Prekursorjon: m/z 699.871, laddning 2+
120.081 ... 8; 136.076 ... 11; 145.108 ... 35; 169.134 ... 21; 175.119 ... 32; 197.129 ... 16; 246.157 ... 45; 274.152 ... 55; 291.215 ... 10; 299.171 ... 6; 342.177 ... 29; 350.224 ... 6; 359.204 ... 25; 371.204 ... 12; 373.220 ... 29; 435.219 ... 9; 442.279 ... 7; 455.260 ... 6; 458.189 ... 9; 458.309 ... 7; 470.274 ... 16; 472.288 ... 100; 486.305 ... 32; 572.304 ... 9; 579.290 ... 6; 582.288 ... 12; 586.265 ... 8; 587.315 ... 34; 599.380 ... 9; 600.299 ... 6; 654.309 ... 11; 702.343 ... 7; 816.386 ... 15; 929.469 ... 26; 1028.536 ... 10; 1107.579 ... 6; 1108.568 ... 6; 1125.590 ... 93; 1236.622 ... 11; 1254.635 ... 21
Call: (+144.10)-EPVLNDDLPSR - confident
Modified residues: an iTRAQ 4-plex tag on the N-terminus
Molecular formula: C57[13C]3H99N16[15N]O21
Matched intensity: 75%
Bonds covered: 9 of 10
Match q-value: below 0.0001
From protein: Dimethylaniline monooxygenase [N-oxide-forming] 2 (Fmo2, Q8K2I3)
Protein positions: 281-291
Organism: Mus musculus
Order not fixed by the main ion series: P9-S10
Ion assignments: 145.108 [cleaved tag]; 169.134 [internal-PV-28]; 175.119 [y1]; 197.129 [internal-PV]; 246.157 [a1]; 274.152 [b1]; 342.177 [y3-17]; 359.204 [y3]; 371.204 [b2]; 442.279 [a3]; 455.260 [y4-17]; 458.189 [internal-LNDD]; 470.274 [b3]; 472.288 [y4]; 587.315 [y5]; 654.309 [internal-PVLNDD]; 702.343 [y6]; 816.386 [y7]; 929.469 [y8]; 1028.536 [y9]; 1107.579 [y10-18]; 1108.568 [y10-17]; 1125.590 [y10]

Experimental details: Biological source: Mus musculus. Recorded for this sample: material: sperm; itraq mix: Cmtm4 knockout and wild type. The protease here was trypsin. The mass spectrometer was Q Exactive.